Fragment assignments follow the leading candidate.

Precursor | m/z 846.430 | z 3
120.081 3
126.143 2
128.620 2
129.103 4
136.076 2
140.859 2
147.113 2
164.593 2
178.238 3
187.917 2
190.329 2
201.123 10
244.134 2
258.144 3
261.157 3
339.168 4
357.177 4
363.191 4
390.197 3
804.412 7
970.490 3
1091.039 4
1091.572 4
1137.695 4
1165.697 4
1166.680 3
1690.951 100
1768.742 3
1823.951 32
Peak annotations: {"y1": 147.113, "y2": 261.157, "y3": 390.197, "y7": 804.412, "y16": 1823.951, "y19++": 1091.039, "b3": 357.177, "y1-H2O": 129.103, "y2-NH3": 244.134, "b3-H2O": 339.168, "a2": 201.123}
Call: EVQLEDPAERDPQLLATLEENK - 0.90
Modified residues: none | Molecular formula: C108H177N29O41 | Matched intensity: 34% | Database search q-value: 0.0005 | Neutral mass: 2536.268 Da

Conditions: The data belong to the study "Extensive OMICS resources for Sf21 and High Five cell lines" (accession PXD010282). The study's record names Spodoptera frugiperda and Trichoplusia ni. Experimental condition: strain: High Five; material: cells; extract: tryptic peptides, high pH reversed-phase prefractionated; method: MaxQuant Andromeda peak list, HCD FTMS. Proteins were subjected to digestion with trypsin. Charge deconvolution was applied to those fragments whose charge was readable.